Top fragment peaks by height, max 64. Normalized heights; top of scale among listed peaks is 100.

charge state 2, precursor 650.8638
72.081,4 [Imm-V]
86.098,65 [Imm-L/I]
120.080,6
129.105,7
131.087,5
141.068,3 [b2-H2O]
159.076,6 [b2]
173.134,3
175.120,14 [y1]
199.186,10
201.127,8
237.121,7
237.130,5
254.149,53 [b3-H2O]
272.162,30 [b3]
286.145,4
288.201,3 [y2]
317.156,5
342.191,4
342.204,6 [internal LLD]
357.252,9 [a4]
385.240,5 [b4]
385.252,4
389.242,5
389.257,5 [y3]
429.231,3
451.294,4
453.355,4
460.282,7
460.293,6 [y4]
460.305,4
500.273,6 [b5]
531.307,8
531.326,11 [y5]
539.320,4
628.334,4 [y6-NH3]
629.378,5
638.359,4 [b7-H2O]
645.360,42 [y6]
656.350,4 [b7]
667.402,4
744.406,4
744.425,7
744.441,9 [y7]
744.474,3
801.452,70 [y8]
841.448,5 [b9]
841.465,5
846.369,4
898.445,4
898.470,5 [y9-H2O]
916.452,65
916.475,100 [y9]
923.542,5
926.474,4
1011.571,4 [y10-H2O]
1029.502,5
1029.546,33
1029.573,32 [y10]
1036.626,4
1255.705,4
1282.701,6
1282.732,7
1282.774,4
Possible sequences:
* ASLLDGVNAATLR [very high, 99%]
Modified residues: none; Monoisotopic mass: 1299.7147 Da; Mass error: -1.2 ppm; Share of listed intensity explained: 64%; Protein: Large ribosomal subunit protein bL19 (rplS, A0A2U8NKF0); Residues: 2-14; Organism: Streptomyces globisporus; Neutral mass: 1299.713 Da

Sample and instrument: This sample is of Streptomyces globisporus origin. Proteolysis: trypsin. The instrument was TripleTOF 5600.